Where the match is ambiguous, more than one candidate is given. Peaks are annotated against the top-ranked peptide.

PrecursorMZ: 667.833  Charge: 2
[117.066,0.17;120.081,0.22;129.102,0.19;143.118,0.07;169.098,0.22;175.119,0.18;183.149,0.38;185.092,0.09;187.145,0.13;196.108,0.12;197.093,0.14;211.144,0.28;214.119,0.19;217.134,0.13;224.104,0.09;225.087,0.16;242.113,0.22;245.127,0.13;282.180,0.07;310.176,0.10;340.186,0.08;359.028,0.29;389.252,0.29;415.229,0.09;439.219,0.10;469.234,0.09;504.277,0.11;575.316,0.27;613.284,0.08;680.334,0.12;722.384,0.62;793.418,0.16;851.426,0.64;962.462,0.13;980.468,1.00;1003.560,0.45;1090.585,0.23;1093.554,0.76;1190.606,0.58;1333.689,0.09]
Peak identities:
117.066: a1
120.081: imm. F
175.119: y1
183.149: internal PL-CO
211.144: internal PL
214.119: a2
224.104: b2-H2O
242.113: b2
340.186: internal PLE
389.252: y3
504.277: y4
575.316: y5
613.284: b5
722.384: y6
851.426: y7
962.462: y8-H2O
980.468: y8
1093.554: y9
1190.606: y10
Ranking: {"(+57.02)-SPLEEFADTLR": "high"}
Mods: carbamidomethylation on the N-terminus
Elemental formula: C58H91N15O21
Intensity explained: 66%
Bond coverage: 9 of 10
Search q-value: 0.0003
Protein match: Small ribosomal subunit protein uS5 (BJF96_g712, A0A2J8FMG1)
Location: 246-256
Neutral mass: 1333.651 Da
Order not fixed by the main ion series: T9-L10

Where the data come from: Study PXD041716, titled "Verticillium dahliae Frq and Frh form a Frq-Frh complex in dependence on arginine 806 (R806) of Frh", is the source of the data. The sample was sourced from Verticillium dahliae JR2. Experimental condition: strain: JR2; material: mycelium; medium: simulated xylem medium; time: 2 days; extract: GFP pull-down eluate. The sample was digested using trypsin. Instrument for these spectra: Q Exactive HF. Peaks come from MaxQuant's processed lists, in which most multiply charged fragments are given as 1+.